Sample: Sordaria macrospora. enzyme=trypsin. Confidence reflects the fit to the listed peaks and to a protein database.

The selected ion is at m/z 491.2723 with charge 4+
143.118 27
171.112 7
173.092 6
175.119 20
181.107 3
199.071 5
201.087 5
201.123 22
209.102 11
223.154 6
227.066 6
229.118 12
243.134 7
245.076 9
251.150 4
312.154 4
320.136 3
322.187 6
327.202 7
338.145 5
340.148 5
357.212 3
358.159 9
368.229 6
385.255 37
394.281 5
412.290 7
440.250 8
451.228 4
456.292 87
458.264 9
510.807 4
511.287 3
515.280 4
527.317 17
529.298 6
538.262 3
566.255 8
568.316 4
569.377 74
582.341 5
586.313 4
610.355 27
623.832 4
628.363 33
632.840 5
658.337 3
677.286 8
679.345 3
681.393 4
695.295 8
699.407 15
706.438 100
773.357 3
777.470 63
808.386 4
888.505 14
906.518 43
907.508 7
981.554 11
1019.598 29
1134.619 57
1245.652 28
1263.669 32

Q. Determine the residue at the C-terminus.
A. Arginine, symbol R.

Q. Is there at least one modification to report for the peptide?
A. No reportable modification.

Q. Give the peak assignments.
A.
* 143.118 = a(2)
* 171.112 = b(2)
* 173.092 = internal TA
* 175.119 = y(1)
* 181.107 = internal AH-CO
* 201.087 = internal AE
* 201.123 = internal LD-CO
* 209.102 = internal AH
* 223.154 = internal HI-CO
* 227.066 = internal ED-H2O
* 229.118 = internal LD
* 243.134 = internal LE
* 245.076 = internal ED
* 251.150 = internal HI
* 320.136 = internal EAH-H2O
* 322.187 = internal AHI
* 338.145 = internal EAH
* 340.148 = internal EDL-H2O
* 357.212 = internal KLD
* 358.159 = internal EDL
* 368.229 = y(3)-NH3
* 385.255 = y(3)
* 394.281 = b(4)-H2O
* 412.290 = b(4)
* 451.228 = internal LEAH
* 456.292 = y(4)
* 527.317 = b(5)
* 569.377 = y(5)
* 610.355 = b(6)-H2O
* 623.832 = y(11)-NH3(2+)
* 628.363 = b(6)
* 681.393 = b(7)-H2O
* 699.407 = b(7)
* 706.438 = y(6)
* 777.470 = y(7)
* 888.505 = y(8)-H2O
* 906.518 = y(8)
* 1019.598 = y(9)
* 1134.619 = y(10)
* 1245.652 = y(11)-H2O
* 1263.669 = y(11)

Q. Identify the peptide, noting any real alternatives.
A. GLKLDTAEDLEAHIAPLR [high, 99%]